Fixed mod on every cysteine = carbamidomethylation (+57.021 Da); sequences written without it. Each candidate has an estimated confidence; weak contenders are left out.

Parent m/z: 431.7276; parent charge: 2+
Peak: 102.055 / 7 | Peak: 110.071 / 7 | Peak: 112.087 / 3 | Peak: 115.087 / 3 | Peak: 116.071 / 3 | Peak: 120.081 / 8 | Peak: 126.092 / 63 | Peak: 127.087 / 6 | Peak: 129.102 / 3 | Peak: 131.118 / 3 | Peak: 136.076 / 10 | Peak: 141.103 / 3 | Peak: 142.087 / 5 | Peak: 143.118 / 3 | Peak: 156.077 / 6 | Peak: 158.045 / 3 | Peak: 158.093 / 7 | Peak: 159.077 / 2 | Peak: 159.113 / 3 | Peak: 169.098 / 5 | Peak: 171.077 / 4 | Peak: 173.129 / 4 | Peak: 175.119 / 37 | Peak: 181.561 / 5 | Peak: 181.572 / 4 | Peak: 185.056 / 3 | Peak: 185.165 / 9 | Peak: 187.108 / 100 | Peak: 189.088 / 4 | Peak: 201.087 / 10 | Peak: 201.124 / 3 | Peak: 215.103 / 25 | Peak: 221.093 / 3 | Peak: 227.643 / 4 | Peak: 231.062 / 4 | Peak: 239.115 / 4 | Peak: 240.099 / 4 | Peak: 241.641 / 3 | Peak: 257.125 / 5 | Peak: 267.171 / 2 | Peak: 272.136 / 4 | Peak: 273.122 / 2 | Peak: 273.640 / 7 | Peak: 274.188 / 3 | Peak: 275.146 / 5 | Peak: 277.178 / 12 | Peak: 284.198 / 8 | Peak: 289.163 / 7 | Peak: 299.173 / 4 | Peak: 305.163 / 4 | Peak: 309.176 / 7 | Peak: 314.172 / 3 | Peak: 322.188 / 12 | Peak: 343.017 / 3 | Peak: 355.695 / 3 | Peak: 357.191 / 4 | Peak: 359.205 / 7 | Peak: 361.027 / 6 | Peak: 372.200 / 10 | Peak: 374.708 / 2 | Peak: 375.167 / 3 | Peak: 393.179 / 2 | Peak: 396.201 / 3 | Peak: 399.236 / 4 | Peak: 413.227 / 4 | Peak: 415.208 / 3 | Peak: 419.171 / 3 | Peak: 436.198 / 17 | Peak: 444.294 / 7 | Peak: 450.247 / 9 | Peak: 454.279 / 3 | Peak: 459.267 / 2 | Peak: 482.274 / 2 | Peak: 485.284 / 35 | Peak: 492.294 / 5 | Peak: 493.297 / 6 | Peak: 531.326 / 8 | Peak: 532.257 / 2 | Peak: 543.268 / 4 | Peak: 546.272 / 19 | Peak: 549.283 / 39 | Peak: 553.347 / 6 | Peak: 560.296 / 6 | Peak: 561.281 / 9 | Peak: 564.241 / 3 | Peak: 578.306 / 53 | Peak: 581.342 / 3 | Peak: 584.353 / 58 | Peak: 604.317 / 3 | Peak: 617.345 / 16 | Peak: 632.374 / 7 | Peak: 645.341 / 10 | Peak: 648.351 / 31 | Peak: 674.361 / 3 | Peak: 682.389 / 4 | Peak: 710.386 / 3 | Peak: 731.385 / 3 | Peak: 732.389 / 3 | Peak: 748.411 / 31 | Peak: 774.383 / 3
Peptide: DVVLM[Oxidation]NR (0.98)
Mods: oxidation on M5
Calculated monoisotopic mass: 861.4378 Da
Precursor mass error: +3.3 ppm
Share of listed intensity explained: 41%
Bonds covered: 5 of 6
Organism: Saccharomyces cerevisiae
Observed mass: 861.441 Da
Assignments: 112.09 (imm(R-NH3)); 158.09 (y1-NH3); 175.12 (y1); 187.11 (a2); 215.10 (b2); 272.14 (y2-NH3); 275.15 (y4²⁺); 289.16 (y2); 314.17 (b3); 372.20 (y3-CH4SO); 419.17 (y3-NH3); 436.20 (y3); 459.27 (int VVLM[Oxidation]); 485.28 (y4-CH4SO); 532.26 (y4-NH3); 549.28 (y4); 584.35 (y5-CH4SO); 648.35 (y5)

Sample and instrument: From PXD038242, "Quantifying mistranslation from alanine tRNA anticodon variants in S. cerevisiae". This sample is of Saccharomyces cerevisiae origin. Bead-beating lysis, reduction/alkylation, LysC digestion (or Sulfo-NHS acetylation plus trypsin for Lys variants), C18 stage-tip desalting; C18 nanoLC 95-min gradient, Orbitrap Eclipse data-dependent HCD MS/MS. Experimental condition: material: cells; medium: medium lacking leucine and uracil. Protein digestion was performed with trypsin. Peptides were fragmented with HCD and the spectra were recorded on Orbitrap Eclipse.